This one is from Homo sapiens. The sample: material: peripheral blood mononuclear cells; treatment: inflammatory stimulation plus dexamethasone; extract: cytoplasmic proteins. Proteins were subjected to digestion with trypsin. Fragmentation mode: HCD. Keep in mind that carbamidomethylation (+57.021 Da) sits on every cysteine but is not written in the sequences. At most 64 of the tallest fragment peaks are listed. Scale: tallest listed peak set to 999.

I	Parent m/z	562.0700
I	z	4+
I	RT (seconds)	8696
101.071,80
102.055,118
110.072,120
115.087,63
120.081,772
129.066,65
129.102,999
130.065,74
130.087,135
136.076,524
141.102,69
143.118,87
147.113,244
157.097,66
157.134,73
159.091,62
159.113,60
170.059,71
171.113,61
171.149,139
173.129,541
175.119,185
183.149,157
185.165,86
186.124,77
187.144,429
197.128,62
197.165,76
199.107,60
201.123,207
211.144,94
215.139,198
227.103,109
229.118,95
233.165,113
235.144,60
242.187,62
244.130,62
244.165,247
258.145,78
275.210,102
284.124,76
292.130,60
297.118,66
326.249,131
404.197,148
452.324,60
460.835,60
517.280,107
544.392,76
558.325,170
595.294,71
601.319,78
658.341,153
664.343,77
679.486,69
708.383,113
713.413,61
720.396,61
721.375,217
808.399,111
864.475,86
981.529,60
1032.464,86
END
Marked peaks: 147.11 (y1 +K) | 244.17 (y2 +P) | 404.20 (y3 +C) | 517.28 (y4 +I) | 664.34 (y5 +F) | 721.38 (y6 +G) | 808.40 (y7 +S) | 679.49 (b6) | 129.10 (y1-H2O) | 130.09 (y1-NH3) | 211.14 (b2-NH3) | 452.32 (b4-NH3) | 292.13 (int(SGF)) | 102.06 (imm. E) | 120.08 (imm. F)
Suggested sequence: KVKLPIIGVVENM[Oxidation]SGFICPK
Conf.: 0.90
Mods: oxidation on M13
Theoretical neutral mass: 2244.2374 Da
Precursor error: +6.0 ppm
Observed mass: 2244.251 Da
Residues the ladder does not order: K1-I6, I7-M13